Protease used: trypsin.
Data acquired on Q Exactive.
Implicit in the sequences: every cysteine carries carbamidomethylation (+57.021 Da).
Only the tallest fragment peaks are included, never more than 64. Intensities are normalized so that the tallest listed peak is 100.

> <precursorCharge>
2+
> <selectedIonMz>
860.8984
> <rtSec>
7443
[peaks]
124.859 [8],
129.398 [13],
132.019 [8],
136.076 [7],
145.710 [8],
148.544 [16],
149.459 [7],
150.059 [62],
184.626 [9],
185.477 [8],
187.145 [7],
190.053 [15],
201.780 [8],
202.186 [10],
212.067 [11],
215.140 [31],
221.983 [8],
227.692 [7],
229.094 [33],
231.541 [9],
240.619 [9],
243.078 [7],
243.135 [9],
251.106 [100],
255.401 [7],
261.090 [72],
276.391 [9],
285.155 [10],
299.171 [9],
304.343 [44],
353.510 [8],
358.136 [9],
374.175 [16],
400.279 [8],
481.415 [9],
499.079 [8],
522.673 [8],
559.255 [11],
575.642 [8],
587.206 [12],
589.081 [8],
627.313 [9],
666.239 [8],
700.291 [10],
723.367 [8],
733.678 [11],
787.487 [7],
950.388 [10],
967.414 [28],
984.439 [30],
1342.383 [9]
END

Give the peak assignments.
y1 (150.059); y2 (251.106); b2 (229.094); b3 (358.136); b5 (587.206); b6 (700.291); b9 (984.439); b2-17 (212.067); b9-17 (967.414); int VNA (285.155); int NAI (299.171); int IME (374.175)

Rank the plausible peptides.
NNENDIVNAIMELTM (0.99)

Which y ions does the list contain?
y1 and y2.

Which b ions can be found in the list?
b2, b3, b5, b6 and b9.

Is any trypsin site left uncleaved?
It has none.